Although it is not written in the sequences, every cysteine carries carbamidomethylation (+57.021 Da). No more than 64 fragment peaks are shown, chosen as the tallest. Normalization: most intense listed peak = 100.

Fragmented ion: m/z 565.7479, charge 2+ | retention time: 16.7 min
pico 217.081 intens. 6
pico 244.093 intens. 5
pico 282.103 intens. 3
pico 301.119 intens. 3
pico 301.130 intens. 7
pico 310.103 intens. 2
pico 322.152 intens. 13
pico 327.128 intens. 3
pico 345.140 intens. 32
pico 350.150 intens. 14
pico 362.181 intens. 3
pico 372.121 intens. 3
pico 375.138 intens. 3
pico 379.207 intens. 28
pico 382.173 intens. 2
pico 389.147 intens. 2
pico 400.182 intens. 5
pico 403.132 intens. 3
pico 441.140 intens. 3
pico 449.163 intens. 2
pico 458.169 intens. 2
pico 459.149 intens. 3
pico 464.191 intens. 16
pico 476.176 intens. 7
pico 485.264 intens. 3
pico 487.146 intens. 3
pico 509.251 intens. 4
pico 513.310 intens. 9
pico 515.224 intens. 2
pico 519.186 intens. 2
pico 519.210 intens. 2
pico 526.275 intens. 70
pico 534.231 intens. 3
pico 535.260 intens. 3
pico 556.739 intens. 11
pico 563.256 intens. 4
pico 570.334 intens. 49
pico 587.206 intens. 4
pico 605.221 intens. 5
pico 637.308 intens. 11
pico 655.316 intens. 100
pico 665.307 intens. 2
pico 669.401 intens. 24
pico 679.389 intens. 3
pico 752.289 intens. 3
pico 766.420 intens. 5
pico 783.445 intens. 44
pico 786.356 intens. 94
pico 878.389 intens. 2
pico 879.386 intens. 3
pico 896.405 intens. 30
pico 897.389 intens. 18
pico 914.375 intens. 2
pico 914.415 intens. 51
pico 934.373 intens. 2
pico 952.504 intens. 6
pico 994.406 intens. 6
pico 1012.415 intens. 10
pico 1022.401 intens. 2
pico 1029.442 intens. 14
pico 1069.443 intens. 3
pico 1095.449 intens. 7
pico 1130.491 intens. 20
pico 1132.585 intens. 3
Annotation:
- 379.207: y(3) +GFR
- 526.275: y(4) +F
- 655.316: y(5) +E
- 786.356: y(6) +M
- 914.415: y(7) +Q
- 1029.442: y(8) +D
- 515.224: y(8)(2+)
- 217.081: b(2) +TD
- 345.140: b(3) +Q
- 476.176: b(4) +M
- 605.221: b(5) +E
- 752.289: b(6) +F
- 362.181: y(3)-NH3
- 509.251: y(4)-NH3
- 637.308: y(5)-H2O
- 896.405: y(7)-H2O
- 897.389: y(7)-NH3
- 1012.415: y(8)-NH3
- 327.128: b(3)-H2O
- 458.169: b(4)-H2O
- 459.149: b(4)-NH3
- 587.206: b(5)-H2O
- 556.739: precursor-H2O(2+)
- 1130.491: precursor
- 244.093: int DQ
- 389.147: int QME
What it could be:
#1 TDQMEFGFR: confident
Formula: C49H71N13O16S
Monoisotopic mass: 1129.4862 Da
Mass error: -4.4 ppm
Matched intensity: 67%
Cleavages seen: 6 of 8
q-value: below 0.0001
Species: Akkermansia muciniphila
Order taken from the database: G7-R9

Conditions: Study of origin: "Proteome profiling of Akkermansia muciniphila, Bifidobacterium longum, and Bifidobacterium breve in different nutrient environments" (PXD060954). Taxonomy: Akkermansia muciniphila ATCC BAA-835. The sample: strain: ATCC BAA-835; treatment: monoculture; medium: BHI base medium; material: cell pellet; time: 24 h. Proteolysis: trypsin. Instrument used: timsTOF Pro.